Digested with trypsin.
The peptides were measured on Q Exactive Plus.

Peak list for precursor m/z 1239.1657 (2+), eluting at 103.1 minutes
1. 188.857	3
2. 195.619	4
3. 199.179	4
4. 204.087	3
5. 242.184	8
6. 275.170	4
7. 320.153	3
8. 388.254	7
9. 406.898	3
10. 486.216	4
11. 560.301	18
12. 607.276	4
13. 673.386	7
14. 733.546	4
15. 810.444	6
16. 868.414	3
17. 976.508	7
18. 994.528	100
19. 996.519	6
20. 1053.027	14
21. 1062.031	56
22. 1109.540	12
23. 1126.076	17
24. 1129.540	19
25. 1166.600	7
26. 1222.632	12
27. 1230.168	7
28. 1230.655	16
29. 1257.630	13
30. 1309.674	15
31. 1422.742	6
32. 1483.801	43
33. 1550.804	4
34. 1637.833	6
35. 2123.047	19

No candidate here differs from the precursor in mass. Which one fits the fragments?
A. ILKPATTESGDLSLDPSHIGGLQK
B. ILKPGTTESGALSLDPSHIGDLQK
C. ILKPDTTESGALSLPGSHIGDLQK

Answer: B
b and y ion matches: 5 for A, 16 for B and 8 for C.

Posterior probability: 99%
Ion assignments: a2 199.179, int LK 242.184, y2 275.170, y3 388.254, int PGTTE 486.216, y5 560.301, y6 673.386, y7 810.444, y9-H2O 976.508, y9 994.528, y21-H2O 2+ 1053.027, y21 2+ 1062.031, y10 1109.540, y22 2+ 1126.076, y11 1222.632, parent-H2O 2+ 1230.168, parent-NH3 2+ 1230.655, y12 1309.674, y13 1422.742, b15 1483.801, y15 1550.804, y16 1637.833, y21 2123.047